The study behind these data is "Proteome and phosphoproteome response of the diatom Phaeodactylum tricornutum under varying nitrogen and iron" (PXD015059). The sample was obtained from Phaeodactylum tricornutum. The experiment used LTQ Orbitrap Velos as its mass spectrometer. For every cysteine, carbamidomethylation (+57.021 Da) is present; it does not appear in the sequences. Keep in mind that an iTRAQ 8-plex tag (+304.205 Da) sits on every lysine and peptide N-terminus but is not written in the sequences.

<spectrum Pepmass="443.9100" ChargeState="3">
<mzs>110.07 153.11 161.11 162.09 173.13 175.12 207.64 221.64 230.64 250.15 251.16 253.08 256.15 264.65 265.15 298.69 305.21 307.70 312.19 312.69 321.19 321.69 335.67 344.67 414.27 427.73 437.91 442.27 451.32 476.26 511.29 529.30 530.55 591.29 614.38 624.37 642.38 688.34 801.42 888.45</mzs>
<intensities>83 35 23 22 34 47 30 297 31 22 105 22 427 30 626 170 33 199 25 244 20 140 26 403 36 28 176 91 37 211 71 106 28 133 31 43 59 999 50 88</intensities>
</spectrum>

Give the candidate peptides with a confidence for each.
{"HSLPDGLMR": "high, 99%"}

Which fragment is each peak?
110.07,imm. H
175.12,y1
221.64,b1²⁺
256.15,b2-H2O²⁺
265.15,b2²⁺
305.21,cleaved tag
312.69,b3-H2O²⁺
321.69,b3²⁺
335.67,y6-H2O²⁺
344.67,y6²⁺
414.27,a1
427.73,b5²⁺
437.91,prec-H2O³⁺
442.27,b1
476.26,y4
511.29,b2-H2O
529.30,b2
591.29,y5
614.38,a3
624.37,b3-H2O
642.38,b3
688.34,y6
801.42,y7
888.45,y8

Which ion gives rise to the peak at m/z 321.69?
m/z 321.69 represents b3²⁺, namely the first 3 residues (HSL), charge 2+.

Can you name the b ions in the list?
b1, b2, b3 and b5.